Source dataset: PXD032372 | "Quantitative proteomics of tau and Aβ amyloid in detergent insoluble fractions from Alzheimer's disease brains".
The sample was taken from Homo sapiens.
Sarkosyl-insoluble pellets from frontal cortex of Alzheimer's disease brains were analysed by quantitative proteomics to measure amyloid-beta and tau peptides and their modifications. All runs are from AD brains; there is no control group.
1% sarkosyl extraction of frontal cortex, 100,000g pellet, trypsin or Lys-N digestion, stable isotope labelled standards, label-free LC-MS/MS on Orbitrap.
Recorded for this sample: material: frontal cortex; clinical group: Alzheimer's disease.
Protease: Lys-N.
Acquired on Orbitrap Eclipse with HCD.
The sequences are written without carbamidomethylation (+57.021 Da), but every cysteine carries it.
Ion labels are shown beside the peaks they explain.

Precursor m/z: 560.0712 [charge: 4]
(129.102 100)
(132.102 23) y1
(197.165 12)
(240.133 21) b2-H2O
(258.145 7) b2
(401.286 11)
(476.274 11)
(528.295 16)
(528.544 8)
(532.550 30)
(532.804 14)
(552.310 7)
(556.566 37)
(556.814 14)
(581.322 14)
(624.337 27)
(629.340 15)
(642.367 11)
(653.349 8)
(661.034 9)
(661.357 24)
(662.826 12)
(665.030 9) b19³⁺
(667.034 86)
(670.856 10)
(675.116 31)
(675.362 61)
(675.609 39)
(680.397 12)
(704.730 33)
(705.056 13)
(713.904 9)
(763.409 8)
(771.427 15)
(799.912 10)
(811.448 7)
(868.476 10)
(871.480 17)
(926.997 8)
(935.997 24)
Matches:
* KEPIAASTNRGKDLIGVQNLL (tentative)
Neutral mass: 2236.256 Da